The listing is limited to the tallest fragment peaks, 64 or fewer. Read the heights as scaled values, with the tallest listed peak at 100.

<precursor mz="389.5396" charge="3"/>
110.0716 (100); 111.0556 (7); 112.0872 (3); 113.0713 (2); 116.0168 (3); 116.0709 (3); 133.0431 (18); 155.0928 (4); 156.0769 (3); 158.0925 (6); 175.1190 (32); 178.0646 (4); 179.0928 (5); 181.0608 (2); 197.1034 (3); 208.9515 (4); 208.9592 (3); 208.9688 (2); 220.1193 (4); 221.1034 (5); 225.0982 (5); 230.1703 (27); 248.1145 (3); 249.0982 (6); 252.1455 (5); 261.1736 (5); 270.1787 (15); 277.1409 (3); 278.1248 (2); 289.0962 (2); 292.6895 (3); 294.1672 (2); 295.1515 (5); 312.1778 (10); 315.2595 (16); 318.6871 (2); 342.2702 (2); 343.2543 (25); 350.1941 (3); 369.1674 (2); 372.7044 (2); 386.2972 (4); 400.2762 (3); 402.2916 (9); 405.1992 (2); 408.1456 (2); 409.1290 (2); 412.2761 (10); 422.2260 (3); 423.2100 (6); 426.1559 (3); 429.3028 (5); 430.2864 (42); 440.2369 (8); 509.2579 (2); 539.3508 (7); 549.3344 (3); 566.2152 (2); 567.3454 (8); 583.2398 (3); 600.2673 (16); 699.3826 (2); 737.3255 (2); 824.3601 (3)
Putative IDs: {"(tmt)-ISHC(cam)QHR": "99%"}
Formula: C45[13C]4H80N17[15N]O13S
Monoisotopic mass: 1165.5978 Da
Precursor mass error: -0.7 ppm
Explained intensity: 75%
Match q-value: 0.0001
From protein: Golgin subfamily A member 4 (GOLGA4, Q13439)
Organism: Homo sapiens
Neutral mass: 1165.597 Da
Stretches of unproven order: none
Peak annotations:
110.0716 immonium H
430.2864 b2
175.1190 y1
230.1703 intact tag
343.2543 b1
133.0431 immonium C(cam)
315.2595 a1
600.2673 y4
312.1778 y2
412.2761 b2-18
402.2916 a2
440.2369 y3
567.3454 b3
539.3508 a3
423.2100 y3-17
158.0925 y1-17
295.1515 y2-17
225.0982 int. SH
112.0872 immonium R-17
426.1559 int. HC(cam)Q
583.2398 y4-17
549.3344 b3-18
824.3601 y6
197.1034 int. SH-28
422.2260 y3-18
369.1674 y5^2
294.1672 y2-18
289.0962 int. C(cam)Q
737.3255 y5

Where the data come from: The biological source of the sample is Homo sapiens. Experimental condition: run type: fraction series; material: cells; fraction: 8. The peptides come from proteins digested with trypsin. The peptide ions were fragmented by HCD; the mass spectrometer was Q Exactive HF.